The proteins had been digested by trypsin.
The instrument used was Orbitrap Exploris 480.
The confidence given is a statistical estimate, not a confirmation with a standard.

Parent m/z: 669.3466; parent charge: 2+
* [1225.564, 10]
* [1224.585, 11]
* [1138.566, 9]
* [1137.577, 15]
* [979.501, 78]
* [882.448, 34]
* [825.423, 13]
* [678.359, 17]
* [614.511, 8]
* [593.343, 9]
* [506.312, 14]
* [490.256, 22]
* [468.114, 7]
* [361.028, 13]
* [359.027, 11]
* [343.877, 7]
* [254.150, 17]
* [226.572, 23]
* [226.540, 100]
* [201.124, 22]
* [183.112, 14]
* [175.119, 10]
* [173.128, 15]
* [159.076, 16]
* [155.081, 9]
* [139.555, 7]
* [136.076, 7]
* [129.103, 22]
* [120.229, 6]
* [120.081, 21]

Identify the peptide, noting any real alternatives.
ISASPGFGDFIAR
Confidence in the match: 99%
Runners-up: none

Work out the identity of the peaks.
120.081	imm(F)
155.081	int PG
159.076	int SA
173.128	a2
175.119	y1
183.112	b2-H2O
201.124	b2
254.150	b3-H2O
490.256	y9²⁺
506.312	y4
678.359	y6
825.423	y7
882.448	y8
979.501	y9
1137.577	y11
1224.585	y12

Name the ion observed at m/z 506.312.
The identity of the m/z 506.312 peak is y4: the last 4 residues (FIAR), charge 1+.

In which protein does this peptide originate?
TOG domain-containing protein (FOMPIDRAFT_128315, S8DZQ3, Fomitopsis schrenkii), residues 565 to 577.

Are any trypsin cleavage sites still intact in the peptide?
No site was missed.